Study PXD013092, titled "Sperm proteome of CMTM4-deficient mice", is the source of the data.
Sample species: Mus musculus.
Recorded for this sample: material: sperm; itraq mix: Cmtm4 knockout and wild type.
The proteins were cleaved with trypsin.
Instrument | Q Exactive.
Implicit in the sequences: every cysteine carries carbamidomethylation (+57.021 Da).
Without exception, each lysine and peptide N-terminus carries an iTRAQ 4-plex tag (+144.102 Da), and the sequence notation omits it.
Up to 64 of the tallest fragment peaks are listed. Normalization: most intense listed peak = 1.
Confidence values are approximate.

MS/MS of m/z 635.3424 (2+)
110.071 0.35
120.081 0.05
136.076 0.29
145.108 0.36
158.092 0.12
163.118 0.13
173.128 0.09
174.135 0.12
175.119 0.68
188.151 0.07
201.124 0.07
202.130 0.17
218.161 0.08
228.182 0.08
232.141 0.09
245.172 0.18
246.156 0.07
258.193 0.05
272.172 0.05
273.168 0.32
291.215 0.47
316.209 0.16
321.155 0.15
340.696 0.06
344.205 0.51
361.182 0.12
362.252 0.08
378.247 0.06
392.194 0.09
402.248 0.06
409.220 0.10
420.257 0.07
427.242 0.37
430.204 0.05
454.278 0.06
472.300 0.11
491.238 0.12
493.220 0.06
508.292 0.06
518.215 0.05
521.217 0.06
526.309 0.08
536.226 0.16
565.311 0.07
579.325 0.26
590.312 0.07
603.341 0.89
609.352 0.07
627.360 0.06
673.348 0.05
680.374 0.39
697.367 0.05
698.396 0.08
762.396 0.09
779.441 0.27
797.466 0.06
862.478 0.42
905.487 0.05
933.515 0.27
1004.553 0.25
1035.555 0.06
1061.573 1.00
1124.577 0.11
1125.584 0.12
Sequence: GAAM(ox)VTAVAYR 0.99
Elemental formula: C52[13C]3H92N15[15N]O16S; Bonds covered: 9 of 10; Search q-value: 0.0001; Observed mass: 1268.670 Da; Order taken from the database: A9-Y10
Interpreted peaks:
y1: 175.119
y3: 409.220
y4: 508.292
y5: 579.325
y6: 680.374
y7: 779.441
b1: 202.130
b2: 273.168
b3: 344.205
b4: 491.238
b5: 590.312
b7: 762.396
y1-NH3: 158.092
y2-NH3: 321.155
y3-NH3: 392.194
y8-CH4SO: 862.478
y9-CH4SO: 933.515
y10-CH4SO: 1004.553
b4-CH4SO: 427.242
b5-CH4SO: 526.309
b6-CH4SO: 627.360
b6-H2O: 673.348
b7-CH4SO: 698.396
b8-CH4SO: 797.466
a1: 174.135
a2: 245.172
a3: 316.209
prec-CH4SO^2+: 603.341
immonium Y: 136.076
tag ion: 145.108